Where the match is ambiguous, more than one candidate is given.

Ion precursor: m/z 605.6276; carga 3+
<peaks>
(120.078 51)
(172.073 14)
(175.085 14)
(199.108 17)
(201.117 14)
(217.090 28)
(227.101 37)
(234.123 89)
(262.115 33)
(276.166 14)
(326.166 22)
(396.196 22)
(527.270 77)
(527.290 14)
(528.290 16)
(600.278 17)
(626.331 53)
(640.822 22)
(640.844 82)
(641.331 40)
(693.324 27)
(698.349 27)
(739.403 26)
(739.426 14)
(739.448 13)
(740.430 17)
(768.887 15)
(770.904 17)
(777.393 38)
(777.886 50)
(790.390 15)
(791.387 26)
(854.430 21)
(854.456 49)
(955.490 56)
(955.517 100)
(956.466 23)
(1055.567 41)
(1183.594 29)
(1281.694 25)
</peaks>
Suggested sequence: NFGTDPEVTDLVHNTR, 0.99
Modifications: none | Calculated mass: 1813.8595 Da | Error: +0.8 ppm | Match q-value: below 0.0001
Interpreted peaks:
<peaks>
(120.078 51) imm(F)
(172.073 14) n/a
(175.085 14) n/a
(199.108 17) int(PE-CO)
(201.117 14) n/a
(217.090 28) n/a
(227.101 37) int(PE)
(234.123 89) a2+
(262.115 33) b2+
(276.166 14) y2+
(326.166 22) n/a
(396.196 22) n/a
(527.270 77) y4+
(527.290 14) n/a
(528.290 16) n/a
(600.278 17) n/a
(626.331 53) y5+
(640.822 22) y11++
(640.844 82) n/a
(641.331 40) n/a
(693.324 27) n/a
(698.349 27) y12++
(739.403 26) n/a
(739.426 14) y6+
(739.448 13) n/a
(740.430 17) n/a
(768.887 15) n/a
(770.904 17) n/a
(777.393 38) y14++
(777.886 50) n/a
(790.390 15) n/a
(791.387 26) n/a
(854.430 21) n/a
(854.456 49) y7+
(955.490 56) y8+
(955.517 100) n/a
(956.466 23) n/a
(1055.567 41) n/a
(1183.594 29) y10+
(1281.694 25) n/a
</peaks>

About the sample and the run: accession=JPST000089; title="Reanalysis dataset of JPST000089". Derived from Homo sapiens. Sample details: strain: TIG-120; material: dermal fibroblast cells. Protease for the digest: trypsin. Instrument: TripleTOF 5600.